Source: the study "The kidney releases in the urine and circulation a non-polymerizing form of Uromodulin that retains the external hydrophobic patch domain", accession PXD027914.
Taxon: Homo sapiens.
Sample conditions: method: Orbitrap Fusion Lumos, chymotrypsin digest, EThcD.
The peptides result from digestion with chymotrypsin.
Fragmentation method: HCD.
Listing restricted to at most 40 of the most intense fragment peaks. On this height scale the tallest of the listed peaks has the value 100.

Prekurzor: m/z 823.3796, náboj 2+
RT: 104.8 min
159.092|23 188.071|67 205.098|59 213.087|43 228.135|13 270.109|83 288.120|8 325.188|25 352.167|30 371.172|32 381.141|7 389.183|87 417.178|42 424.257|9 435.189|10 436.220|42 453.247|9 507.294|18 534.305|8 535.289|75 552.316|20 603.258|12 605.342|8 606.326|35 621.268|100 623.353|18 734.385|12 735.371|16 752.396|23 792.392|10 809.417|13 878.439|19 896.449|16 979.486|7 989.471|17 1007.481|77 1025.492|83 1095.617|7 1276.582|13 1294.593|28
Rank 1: QPVQVAEGSEPDGFW
Estimated confidence: 99%
Other candidates: none found
Molecular formula: C74H104N18O25
Theoretical neutral mass: 1644.7420 Da
Error: +1.6 ppm
Protein match: Gelsolin (GSN, P06396)
Organism: Homo sapiens
Observed mass: 1644.745 Da
Explained peaks:
159.092  imm(W)
205.098  y1
213.087  int. PD
228.135  int. VQ
270.109  int. PDG
325.188  b3
352.167  y2
417.178  int. PDGF
424.257  int. PVQV
436.220  b4-NH3
453.247  b4
534.305  b5-H2O
535.289  b5-NH3
552.316  b5
603.258  y5-H2O
605.342  b6-H2O
606.326  b6-NH3
621.268  y5
623.353  b6
734.385  b7-H2O
735.371  b7-NH3
752.396  b7
792.392  b8-NH3
809.417  b8
878.439  b9-H2O
896.449  b9
1007.481  b10-H2O
1025.492  b10
1276.582  b13-H2O
1294.593  b13